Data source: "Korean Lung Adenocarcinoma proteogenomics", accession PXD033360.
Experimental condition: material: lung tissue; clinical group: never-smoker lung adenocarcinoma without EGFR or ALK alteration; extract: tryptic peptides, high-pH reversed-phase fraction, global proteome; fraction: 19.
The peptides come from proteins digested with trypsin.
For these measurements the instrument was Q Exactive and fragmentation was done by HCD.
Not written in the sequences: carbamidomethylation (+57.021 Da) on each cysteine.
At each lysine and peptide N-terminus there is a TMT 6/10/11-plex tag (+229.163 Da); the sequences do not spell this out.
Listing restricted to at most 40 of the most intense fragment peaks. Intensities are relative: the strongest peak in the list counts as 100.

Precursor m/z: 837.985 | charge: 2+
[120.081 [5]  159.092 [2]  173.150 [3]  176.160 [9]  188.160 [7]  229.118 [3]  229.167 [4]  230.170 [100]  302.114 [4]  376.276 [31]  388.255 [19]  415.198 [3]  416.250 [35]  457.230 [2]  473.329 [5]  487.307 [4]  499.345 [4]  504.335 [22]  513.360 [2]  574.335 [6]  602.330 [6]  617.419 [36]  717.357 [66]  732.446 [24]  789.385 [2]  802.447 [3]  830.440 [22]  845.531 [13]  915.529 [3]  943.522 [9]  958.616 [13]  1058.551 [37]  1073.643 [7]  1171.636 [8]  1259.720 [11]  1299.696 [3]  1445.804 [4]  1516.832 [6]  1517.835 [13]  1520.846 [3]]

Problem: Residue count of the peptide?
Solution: Number of residues: 9.

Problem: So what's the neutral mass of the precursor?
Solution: Taking the proton mass 1.00728 off the m/z and then multiplying by 2 gives 1673.955 Da.

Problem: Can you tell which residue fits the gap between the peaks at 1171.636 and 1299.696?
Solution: Spacing 128.060 -> glutamine (Q), residue mass 128.059.

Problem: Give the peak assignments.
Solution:
y1	376.276
y2	504.335
y3	617.419
y4	732.446
y5	845.531
y6	958.616
y7	1073.643
y8	1259.720
b1	416.250
b2	602.330
b3	717.357
b4	830.440
b5	943.522
b6	1058.551
b7	1171.636
b8	1299.696
y2-NH3	487.307
a1	388.255
a2	574.335
a4	802.447
a5	915.529
int. DI	229.118
int. WD	302.114
int. WDI	415.198
int. DIID	457.230
immonium W	159.092
intact tag	230.170

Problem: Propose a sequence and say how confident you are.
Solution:
#1 WWDIIDIQK, probability 99%